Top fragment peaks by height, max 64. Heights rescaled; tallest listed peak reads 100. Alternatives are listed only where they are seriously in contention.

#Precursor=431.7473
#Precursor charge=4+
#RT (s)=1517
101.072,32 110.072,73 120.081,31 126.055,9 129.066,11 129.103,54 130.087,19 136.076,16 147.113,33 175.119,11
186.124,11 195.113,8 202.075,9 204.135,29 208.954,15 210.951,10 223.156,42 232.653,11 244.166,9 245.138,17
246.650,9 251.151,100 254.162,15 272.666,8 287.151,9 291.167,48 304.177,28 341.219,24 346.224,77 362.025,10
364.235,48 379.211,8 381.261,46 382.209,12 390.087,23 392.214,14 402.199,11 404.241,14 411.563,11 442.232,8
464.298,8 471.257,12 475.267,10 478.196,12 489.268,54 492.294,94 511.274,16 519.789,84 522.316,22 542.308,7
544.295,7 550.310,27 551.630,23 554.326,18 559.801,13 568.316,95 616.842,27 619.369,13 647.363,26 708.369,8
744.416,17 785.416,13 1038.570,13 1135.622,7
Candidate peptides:
1. HLLQPPPRPAQPTSGK	near certain
Mods: none; Formula: C77H126N24O21; Calculated mass: 1722.9529 Da; Mass error: +4.1 ppm; Explained intensity: 73%; Bond coverage: 13 of 15; Source protein: Integrator complex subunit 9 (INTS9, Q9NV88); Protein positions: 551-566; Measured neutral mass: 1722.960 Da; Residues the ladder does not order: H1-L2, P9-A10
Fragment annotation:
251.151,b2
568.316,y11++
492.294,b4
519.789,y10++
346.224,b3-H2O
110.072,immonium H
489.268,y5
129.103,y1-H2O
364.235,b3
291.167,y3
223.156,a2
147.113,y1
101.072,immonium Q
204.135,y2
616.842,y12++
550.310,int PRPAQ
647.363,int PPRPAQ
130.087,y1-NH3
554.326,b10++
245.138,y5++
511.274,y10-NH3++
254.162,int PR
392.214,y4
785.416,y8
1038.570,y10
559.801,y11-NH3++
471.257,y9++
186.124,y2-H2O
411.563,y12+++
475.267,b4-NH3
246.650,b4++
379.211,y11+++
464.298,a4
195.113,int PP
1135.622,y11

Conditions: Species sampled: Homo sapiens. Sample conditions: strain: HEK293; material: cells; fraction: 10. Protease: trypsin. Fragmented by HCD.